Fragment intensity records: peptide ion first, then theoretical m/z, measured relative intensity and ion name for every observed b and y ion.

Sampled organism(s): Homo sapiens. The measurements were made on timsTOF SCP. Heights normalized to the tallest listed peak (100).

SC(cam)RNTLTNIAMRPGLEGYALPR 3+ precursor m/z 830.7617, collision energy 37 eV
272.172 ... 32% y2
403.214 ... 40% y7^2+
404.171 ... 70% b3
518.214 ... 26% b4
530.764 ... 73% b9^2+
536.793 ... 100% y10^2+
676.378 ... 27% y6
715.882 ... 93% y13^2+
786.890 ... 12% b14^2+
805.420 ... 46% y7
829.446 ... 65% y15^2+
843.432 ... 82% b15^2+
879.970 ... 63% y16^2+
936.512 ... 56% y17^2+
947.436 ... 12% b8
987.035 ... 62% y18^2+
1044.057 ... 46% y19^2+
1060.520 ... 49% b9
1072.579 ... 45% y10
1131.557 ... 11% b10

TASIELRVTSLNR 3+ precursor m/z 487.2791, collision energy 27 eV
260.124 ... 47% b3
289.162 ... 52% y2
402.246 ... 46% y3
423.251 ... 15% y7^2+
479.793 ... 37% y8^2+
489.278 ... 40% y4
502.251 ... 31% b5
544.315 ... 64% y9^2+
590.326 ... 26% y5
600.857 ... 55% y10^2+
615.335 ... 30% b6
644.373 ... 100% y11^2+
679.891 ... 46% y12^2+
689.394 ... 30% y6

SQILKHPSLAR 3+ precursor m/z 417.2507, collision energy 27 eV
246.156 ... 27% y2
340.696 ... 100% y6^2+
446.256 ... 34% b8^2+
446.272 ... 50% y4
461.285 ... 37% y8^2+
517.827 ... 33% y9^2+
538.317 ... 36% b10^2+
543.325 ... 42% y5
680.384 ... 39% y6
808.479 ... 19% y7

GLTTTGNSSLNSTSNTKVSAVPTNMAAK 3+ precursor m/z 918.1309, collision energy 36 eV
272.160 ... 40% b3
289.187 ... 100% y3
373.208 ... 35% b4
420.228 ... 37% y4
531.277 ... 74% b6
635.318 ... 8% y6
659.363 ... 37% y13^2+
732.352 ... 92% b8
732.371 ... 50% y7
819.384 ... 49% b9
831.439 ... 46% y8
853.941 ... 67% y17^2+
882.442 ... 10% b18^2+
910.962 ... 39% y18^2+
925.958 ... 57% b19^2+
932.468 ... 77% b10
989.508 ... 9% y10
1011.011 ... 61% b21^2+
1054.536 ... 44% y21^2+
1088.577 ... 40% y11
1111.558 ... 32% y22^2+
1140.068 ... 49% y23^2+